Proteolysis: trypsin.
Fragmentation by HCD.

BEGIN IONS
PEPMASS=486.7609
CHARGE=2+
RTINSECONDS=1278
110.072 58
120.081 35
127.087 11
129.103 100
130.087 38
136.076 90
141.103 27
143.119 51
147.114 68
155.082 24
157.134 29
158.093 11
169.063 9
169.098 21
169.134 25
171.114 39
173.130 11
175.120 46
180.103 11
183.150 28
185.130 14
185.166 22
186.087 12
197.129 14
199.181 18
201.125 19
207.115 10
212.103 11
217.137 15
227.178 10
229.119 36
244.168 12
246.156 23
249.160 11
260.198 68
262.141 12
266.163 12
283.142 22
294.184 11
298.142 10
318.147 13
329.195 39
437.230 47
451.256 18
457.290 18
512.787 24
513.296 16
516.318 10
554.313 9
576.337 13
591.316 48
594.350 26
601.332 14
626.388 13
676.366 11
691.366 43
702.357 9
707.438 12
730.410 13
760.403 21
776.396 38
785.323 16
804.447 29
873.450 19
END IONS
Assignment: VPGQPEAFK
Assignment confidence: 99%
Calculated monoisotopic mass: 971.5076 Da
Matched intensity: 29%
Cleavages seen: 5 of 8
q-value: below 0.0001
Order not fixed by the main ion series: G3-Q4, P5-A7
Assigned peaks: y1 = 147.114, y2 = 294.184, y5 = 591.316, y7 = 776.396, y8 = 873.450, y8^2 = 437.230, b2 = 197.129, y1-H2O = 129.103, y1-NH3 = 130.087, a2 = 169.134, int PGQ = 283.142, int PEA = 298.142, Imm-F = 120.081
Likely co-fragmented peptide: IGIM[+15.9949]PGYIHKPGR/3 at m/z 485.60, with b2 = 171.114, y1 = 175.120, y3 = 329.195, y4 = 457.290, y5 = 594.350, y6 = 707.438